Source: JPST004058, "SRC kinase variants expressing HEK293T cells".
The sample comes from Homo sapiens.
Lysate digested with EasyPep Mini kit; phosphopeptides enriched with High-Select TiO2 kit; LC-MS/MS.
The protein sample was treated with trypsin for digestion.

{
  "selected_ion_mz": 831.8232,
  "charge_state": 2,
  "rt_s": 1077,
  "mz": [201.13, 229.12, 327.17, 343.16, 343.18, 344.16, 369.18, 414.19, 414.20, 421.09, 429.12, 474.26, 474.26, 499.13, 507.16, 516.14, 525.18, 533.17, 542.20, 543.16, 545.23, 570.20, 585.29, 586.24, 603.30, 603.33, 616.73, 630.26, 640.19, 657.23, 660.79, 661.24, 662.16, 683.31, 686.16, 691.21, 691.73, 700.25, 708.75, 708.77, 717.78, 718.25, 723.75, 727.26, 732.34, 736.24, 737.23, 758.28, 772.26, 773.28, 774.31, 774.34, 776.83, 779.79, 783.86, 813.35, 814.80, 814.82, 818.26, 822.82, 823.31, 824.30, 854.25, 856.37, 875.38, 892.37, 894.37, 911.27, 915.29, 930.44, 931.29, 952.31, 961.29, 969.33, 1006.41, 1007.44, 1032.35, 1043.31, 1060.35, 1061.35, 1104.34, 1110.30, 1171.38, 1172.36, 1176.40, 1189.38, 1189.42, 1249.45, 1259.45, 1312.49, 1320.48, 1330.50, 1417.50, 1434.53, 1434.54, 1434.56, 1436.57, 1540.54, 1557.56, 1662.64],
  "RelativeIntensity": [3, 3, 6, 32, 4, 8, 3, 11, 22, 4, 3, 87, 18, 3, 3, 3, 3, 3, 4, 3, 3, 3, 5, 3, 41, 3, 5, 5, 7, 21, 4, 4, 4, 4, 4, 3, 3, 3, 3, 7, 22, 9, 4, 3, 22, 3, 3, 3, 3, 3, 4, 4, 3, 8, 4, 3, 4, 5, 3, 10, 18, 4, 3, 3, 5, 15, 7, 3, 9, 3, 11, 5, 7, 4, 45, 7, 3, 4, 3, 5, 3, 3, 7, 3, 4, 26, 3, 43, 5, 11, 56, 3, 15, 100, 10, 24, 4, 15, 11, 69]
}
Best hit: DINAY(ph)NC(cam)EEPTEK
Assignment confidence: very strong
Mods: phosphorylation on Y5 and carbamidomethylation on C7; Matched intensity: 66%; Bonds covered: 9 of 12; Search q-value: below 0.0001; Protein: Peroxiredoxin-6 (PRDX6, P30041); Measured neutral mass: 1661.632 Da; Residues the ladder does not order: P10-K13
Assignments:
m/z 201.13: a2
m/z 343.16: b3
m/z 414.19: b4
m/z 429.12: int. NAY(ph)
m/z 474.26: y4
m/z 542.20: int. INAY(ph)
m/z 543.16: int. NAY(ph)N
m/z 585.29: y5-18
m/z 603.30: y5
m/z 640.19: b5-17
m/z 657.23: b5
m/z 708.75: y11-18^2
m/z 717.78: y11^2
m/z 732.34: y6
m/z 774.31: y12^2
m/z 822.82: parent-18^2
m/z 823.31: parent-17^2
m/z 892.37: y7
m/z 931.29: b7
m/z 1006.41: y8
m/z 1032.35: a8
m/z 1043.31: b8-17
m/z 1060.35: b8
m/z 1171.38: b9-18
m/z 1172.36: b9-17
m/z 1189.38: b9
m/z 1249.45: y9
m/z 1320.48: y10
m/z 1417.50: y11-17
m/z 1434.53: y11
m/z 1662.64: parent